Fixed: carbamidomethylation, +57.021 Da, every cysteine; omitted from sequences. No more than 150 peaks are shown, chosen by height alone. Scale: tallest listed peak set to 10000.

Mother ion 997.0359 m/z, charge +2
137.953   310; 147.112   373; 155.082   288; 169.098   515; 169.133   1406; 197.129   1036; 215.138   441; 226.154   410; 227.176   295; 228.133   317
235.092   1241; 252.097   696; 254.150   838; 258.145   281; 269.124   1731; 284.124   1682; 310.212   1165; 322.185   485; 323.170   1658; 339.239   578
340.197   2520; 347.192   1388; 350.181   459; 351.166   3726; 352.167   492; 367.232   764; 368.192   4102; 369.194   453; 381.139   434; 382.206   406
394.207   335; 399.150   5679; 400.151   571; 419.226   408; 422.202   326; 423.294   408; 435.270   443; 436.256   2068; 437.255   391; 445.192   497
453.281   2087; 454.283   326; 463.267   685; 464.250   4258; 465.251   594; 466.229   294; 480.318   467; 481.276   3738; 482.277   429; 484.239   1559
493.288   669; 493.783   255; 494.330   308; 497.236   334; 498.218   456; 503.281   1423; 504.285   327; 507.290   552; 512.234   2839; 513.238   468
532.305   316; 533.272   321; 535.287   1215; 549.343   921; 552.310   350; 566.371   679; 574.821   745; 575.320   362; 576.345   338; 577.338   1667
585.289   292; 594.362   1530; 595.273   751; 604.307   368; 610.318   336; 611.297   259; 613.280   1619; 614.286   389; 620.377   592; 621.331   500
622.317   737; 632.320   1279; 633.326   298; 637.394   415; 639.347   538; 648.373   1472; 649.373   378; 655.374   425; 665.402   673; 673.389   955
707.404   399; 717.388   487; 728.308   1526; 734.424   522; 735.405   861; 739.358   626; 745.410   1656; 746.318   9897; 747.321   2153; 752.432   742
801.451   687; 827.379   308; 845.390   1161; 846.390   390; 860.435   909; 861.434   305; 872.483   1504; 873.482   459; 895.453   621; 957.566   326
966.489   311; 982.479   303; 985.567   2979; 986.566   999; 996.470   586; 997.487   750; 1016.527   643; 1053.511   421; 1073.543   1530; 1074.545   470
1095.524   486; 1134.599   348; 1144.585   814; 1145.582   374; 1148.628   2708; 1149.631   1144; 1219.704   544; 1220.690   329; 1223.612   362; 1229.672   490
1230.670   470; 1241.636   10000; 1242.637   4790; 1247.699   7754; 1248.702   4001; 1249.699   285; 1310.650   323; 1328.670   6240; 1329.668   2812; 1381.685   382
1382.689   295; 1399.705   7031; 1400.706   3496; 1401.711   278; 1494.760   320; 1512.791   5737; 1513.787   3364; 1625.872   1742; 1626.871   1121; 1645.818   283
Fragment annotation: 147.11 (y1 +K), 347.19 (y3 +AE), 503.28 (y5 +GV), 632.32 (y6 +E), 745.41 (y7 +I), 860.44 (y8 +D), 1016.53 (y10 +GV), 1073.54 (y11 +G), 1144.59 (y12 +A), 1241.64 (y13 +P), 1328.67 (y14 +S), 1399.71 (y15 +A), 1512.79 (y16 +I), 1625.87 (y17 +I), 269.12 (b3 +NGP), 368.19 (b4 +V), 481.28 (b5 +I), 594.36 (b6 +I), 665.40 (b7 +A), 752.43 (b8 +S), 258.15 (y2-18), 1310.65 (y14-18), 1381.69 (y15-18), 252.10 (b3-17), 350.18 (b4-18), 351.17 (b4-17), 463.27 (b5-18), 464.25 (b5-17), 576.35 (b6-18), 577.34 (b6-17), 648.37 (b7-17), 734.42 (b8-18), 735.41 (b8-17), 340.20 (a4), 453.28 (a5), 155.08 (int GP), 169.10 (int PA), 169.13 (int PV-28), 197.13 (int PV), 227.18 (int II), 228.13 (int GVA), 254.15 (int GPV), 310.21 (int PVI), 367.23 (int GPVI), 382.21 (int PAGGV), 423.29 (int PVII), 494.33 (int PVIIA), 497.24 (int PAGGVD), 352.17 (b4-17+i), 369.19 (b4+i), 454.28 (a5+i), 465.25 (b5-17+i), 482.28 (b5+i), 504.29 (y5+i), 633.33 (y6+i), 649.37 (b7-17+i), 861.43 (y8+i), 1074.55 (y11+i), 1145.58 (y12+i), 1242.64 (y13+i), 1329.67 (y14+i), 1382.69 (y15-18+i), 1400.71 (y15+i), 1401.71 (y15+2i), 1513.79 (y16+i), 1626.87 (y17+i)
Best candidate: NGPVIIASPAGGVDIEGVAEK [0.99]
Modified residues: none | Theoretical neutral mass: 1992.0528 Da | Error: +2.2 ppm | Explained intensity: 55% | Cleavages seen: 15 of 20 | Protein match: Succinate--CoA ligase [GDP-forming] subunit beta, mitochondrial (PSYICH_LOCUS4622, A0A9P0CNI8)

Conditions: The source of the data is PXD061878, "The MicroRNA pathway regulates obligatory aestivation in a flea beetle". The sample comes from Psylliodes chrysocephalus. The sample: material: whole body, adult females (pool of 4). Digestion of the proteins employed trypsin. The peptide ions were fragmented by HCD; the mass spectrometer was Q Exactive.